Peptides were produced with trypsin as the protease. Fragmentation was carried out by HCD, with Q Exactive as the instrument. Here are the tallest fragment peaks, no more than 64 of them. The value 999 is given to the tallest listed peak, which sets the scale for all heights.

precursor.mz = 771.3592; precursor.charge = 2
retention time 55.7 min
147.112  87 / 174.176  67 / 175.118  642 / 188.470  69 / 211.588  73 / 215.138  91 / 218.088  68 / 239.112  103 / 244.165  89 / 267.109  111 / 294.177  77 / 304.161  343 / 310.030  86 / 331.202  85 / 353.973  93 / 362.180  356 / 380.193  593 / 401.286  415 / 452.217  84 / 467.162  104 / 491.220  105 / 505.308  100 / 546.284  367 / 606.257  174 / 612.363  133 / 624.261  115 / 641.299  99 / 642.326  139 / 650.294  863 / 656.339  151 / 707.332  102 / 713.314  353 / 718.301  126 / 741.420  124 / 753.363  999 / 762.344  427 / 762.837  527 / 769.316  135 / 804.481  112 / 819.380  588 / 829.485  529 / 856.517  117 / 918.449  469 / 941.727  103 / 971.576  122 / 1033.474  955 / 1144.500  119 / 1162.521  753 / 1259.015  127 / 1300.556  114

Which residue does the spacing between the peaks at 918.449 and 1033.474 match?
The interval measures 115.025 and matches aspartate (D), residue mass 115.027.

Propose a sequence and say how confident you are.
ELHEDVSADLEER
Probability correct: 0.99

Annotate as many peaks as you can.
{"y1": 175.118, "y2": 304.161, "y4": 546.284, "y7": 819.380, "y8": 918.449, "y9": 1033.474, "y10": 1162.521, "y11++": 650.294, "b3": 380.193, "b5": 624.261, "y10-H2O": 1144.500, "b3-H2O": 362.180, "b4-H2O": 491.220, "b5-H2O": 606.257, "a2": 215.138, "precursor-H2O++": 762.344, "precursor-NH3++": 762.837, "internal HE-CO": 239.112, "internal HE": 267.109}

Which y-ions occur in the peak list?
y1, y2, y4, y7, y8, y9, y10 and y11.

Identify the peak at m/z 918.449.
Peak m/z 918.449 -> y8: the last 8 residues (VSADLEER), charge 1+.

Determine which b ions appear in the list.
b3 and b5.

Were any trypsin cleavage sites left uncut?
None.